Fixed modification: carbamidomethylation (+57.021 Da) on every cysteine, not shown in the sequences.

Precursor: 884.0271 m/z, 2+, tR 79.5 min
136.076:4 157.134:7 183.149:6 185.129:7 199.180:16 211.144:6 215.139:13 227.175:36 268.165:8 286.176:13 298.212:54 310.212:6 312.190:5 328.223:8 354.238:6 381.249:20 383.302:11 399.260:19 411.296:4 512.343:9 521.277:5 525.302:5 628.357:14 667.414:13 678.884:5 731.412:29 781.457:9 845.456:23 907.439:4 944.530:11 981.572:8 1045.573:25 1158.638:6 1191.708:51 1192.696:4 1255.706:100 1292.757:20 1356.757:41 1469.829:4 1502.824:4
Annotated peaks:
m/z 157.134: int(LA-CO)
m/z 183.149: int(PI-CO)
m/z 185.129: int(LA)
m/z 199.180: a2
m/z 211.144: int(PI)
m/z 215.139: int(IT)
m/z 227.175: b2
m/z 268.165: int(AIT-H2O)
m/z 286.176: int(AIT)
m/z 298.212: b3
m/z 312.190: int(ITP)
m/z 383.302: a4
m/z 399.260: int(LAIT)
m/z 411.296: b4
m/z 512.343: b5
m/z 521.277: y4
m/z 525.302: int(PITVN)
m/z 628.357: y11(2+)
m/z 667.414: y6-CH4SO
m/z 678.884: y12(2+)
m/z 731.412: y6
m/z 781.457: y7-CH4SO
m/z 845.456: y7
m/z 944.530: y8
m/z 981.572: y9-CH4SO
m/z 1045.573: y9
m/z 1191.708: y11-CH4SO
m/z 1255.706: y11
m/z 1292.757: y12-CH4SO
m/z 1356.757: y12
m/z 1469.829: y13
Top hit: LLAITPITVNPIQM(+15.99)VK [99%]
Molecular formula: C81H143N19O22S
Calculated monoisotopic mass: 1766.0376 Da
Error: +1.2 ppm
Bonds covered: 9 of 15
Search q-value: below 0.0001
Protein match: Histidine kinase group protein (SMACR_02891, A0A8S8ZH53)
Location: 1019-1034
Species: Sordaria macrospora
Measured neutral mass: 1766.040 Da

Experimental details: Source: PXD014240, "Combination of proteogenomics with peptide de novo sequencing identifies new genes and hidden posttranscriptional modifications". Origin (species): Sordaria macrospora. Experimental condition: strain: R19027 (wild type); genotype: wild type; genome: PRJNA391581; material: mycelium; time: 7 days; medium: BMM liquid medium; method: trypsin digestion, pH 8. Cleaved with trypsin.